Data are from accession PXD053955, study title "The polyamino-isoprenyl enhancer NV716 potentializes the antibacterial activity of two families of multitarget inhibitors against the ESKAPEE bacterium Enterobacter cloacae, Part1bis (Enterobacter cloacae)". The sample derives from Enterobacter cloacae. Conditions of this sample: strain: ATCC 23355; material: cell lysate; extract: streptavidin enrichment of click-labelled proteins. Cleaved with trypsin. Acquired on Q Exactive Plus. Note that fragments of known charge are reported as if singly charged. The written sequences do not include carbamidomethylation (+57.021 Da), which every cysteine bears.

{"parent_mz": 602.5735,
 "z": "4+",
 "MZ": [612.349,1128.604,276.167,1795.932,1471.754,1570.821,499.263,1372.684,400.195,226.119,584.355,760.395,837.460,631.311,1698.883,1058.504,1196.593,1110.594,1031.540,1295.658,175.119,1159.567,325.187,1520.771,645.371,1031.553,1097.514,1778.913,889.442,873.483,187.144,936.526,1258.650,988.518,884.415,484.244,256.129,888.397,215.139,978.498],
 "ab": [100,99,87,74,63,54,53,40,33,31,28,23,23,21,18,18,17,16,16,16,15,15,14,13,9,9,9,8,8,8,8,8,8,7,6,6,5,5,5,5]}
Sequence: RAGDVIPQVVNVVESERPADTR
How sure: 0.99
Other candidates: n/a
Mods: none; Elemental formula: C101H171N33O35; Explained intensity: 67%; Bonds covered: 11 of 21; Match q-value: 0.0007; From protein: DNA ligase (ligA, A0ABD0BSI7); Measured neutral mass: 2406.265 Da; Residues whose order the peaks leave open: R1-D4, V13-D20
Peak annotations:
ion	m/z
y1	175.119
internal PQ	226.119
y2	276.167
internal PQV	325.187
b4	400.195
b5	499.263
a6	584.355
b6	612.349
b8	837.460
b9	936.526
y10	1159.567
y11	1258.650
y12	1372.684
y13	1471.754
y14	1570.821
y15	1698.883
y16-NH3	1778.913
y16	1795.932